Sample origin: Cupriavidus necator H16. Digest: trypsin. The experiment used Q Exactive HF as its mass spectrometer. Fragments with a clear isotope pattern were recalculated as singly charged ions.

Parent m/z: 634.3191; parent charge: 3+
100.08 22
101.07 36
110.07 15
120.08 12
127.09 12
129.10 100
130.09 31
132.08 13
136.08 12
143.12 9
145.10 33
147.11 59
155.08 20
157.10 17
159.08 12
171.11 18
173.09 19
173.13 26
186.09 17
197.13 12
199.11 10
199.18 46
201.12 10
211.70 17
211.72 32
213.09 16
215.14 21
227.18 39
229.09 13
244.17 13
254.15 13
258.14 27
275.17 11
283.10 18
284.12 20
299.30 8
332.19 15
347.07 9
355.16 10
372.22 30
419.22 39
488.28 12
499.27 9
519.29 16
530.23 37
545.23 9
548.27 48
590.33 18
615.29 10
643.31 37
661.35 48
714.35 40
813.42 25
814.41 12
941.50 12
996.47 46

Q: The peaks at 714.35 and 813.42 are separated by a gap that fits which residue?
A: A gap of 99.07 fits valine (V), residue mass 99.07.

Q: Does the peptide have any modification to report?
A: Yes; oxidation on M5.

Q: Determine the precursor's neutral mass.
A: 1899.935 Da, which is the difference m/z − 1.00728 multiplied by 3.

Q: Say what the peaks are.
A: 129.10 y1-18, 147.11 y1, 548.27 y5, 661.35 y6, 714.35 b7, 419.22 y4, 643.31 b6, 101.07 imm. Q, 130.09 y1-17, 258.14 y2-17, 813.42 b8, 284.12 PDA internal, 332.19 y3, 197.13 b2, 275.17 y2

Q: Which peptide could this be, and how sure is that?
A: VPDAM[Oxidation]IAVANNQLESGQK [high, 99%]

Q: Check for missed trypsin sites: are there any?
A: No missed cleavages.

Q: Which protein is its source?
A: Cell division coordinator CpoB (cpoB, Q0K7W7), residues 204 to 221; number of other genes with the same peptide: 1.